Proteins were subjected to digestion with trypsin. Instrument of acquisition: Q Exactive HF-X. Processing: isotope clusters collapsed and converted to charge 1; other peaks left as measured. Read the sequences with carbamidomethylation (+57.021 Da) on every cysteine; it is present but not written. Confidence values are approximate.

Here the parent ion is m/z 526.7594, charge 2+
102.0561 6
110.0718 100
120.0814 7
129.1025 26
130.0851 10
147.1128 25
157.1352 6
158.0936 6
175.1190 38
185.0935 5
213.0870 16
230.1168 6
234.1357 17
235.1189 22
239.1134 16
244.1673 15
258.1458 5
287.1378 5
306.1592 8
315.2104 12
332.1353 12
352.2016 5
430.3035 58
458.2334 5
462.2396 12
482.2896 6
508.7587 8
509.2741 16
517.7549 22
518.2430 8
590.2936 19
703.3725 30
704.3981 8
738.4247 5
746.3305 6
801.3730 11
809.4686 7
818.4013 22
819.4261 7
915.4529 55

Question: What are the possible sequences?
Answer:
#1 HPDISAQER | 99%

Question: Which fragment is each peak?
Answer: imm E (102.06); imm H (110.07); y1-NH3 (158.09); y1 (175.12); PD-CO internal (185.09); PD internal (213.09); b2 (235.12); y2-NH3 (287.14); b3-H2O (332.14); y8^2+ (458.23); p-H2O^2+ (517.75); p-NH3^2+ (518.24); y5 (590.29); y6 (703.37); y7-NH3 (801.37); y7 (818.40); y8 (915.45)

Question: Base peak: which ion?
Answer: The identity of the m/z 110.0718 peak is imm H: the immonium ion of histidine.